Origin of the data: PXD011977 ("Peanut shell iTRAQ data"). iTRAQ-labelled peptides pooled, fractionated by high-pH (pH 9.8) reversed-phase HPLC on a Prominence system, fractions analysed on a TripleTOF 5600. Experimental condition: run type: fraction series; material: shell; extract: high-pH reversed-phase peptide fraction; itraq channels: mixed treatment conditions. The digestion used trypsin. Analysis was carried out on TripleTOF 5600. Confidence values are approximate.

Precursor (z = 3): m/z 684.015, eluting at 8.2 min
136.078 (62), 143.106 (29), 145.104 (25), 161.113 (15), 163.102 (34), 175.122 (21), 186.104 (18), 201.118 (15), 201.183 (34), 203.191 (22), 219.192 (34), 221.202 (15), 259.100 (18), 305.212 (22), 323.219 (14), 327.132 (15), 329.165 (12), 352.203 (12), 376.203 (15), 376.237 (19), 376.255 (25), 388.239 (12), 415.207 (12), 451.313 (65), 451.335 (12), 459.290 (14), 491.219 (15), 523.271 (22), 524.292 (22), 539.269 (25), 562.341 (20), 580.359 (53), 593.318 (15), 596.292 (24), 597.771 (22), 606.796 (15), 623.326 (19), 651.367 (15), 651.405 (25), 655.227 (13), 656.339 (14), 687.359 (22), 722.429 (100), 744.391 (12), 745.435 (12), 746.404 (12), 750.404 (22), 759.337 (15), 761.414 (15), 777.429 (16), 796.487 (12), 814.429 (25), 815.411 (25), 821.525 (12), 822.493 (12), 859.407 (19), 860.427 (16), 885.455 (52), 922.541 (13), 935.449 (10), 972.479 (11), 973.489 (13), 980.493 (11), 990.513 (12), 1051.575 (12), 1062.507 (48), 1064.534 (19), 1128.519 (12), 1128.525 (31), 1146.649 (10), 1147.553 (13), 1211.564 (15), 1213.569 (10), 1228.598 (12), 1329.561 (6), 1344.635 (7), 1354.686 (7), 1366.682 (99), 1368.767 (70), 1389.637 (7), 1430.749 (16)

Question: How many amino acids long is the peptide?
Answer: 13 residues.

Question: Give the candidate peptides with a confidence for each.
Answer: {"(itraq8)-AM(ox)YQANETVAAEK(itraq8)": "confident"}

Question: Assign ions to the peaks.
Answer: 722.429: y4 | 451.313: y1 | 136.078: imm. Y | 580.359: y2 | 885.455: b5 | 1128.525: b7 | 376.255: b1 | 651.405: y3 | 750.404: b4-CH4SO | 305.212: intact tag | 562.341: y2-H2O | 1064.534: b7-CH4SO | 1211.564: b8-H2O | 922.541: y6 | 1051.575: y7

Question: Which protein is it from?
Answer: Pentacotripeptide-repeat region of PRORP domain-containing protein (Ahy_A05g024234, A0A445D5P2), residues 191 to 203; it is shared, with other genes numbering 1.

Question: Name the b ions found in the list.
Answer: b1, b5 and b7.

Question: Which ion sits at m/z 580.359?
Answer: What appears at m/z 580.359 is y2, namely the last 2 residues (EK), charge 1+.

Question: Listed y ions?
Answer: y1, y2, y3, y4, y6 and y7.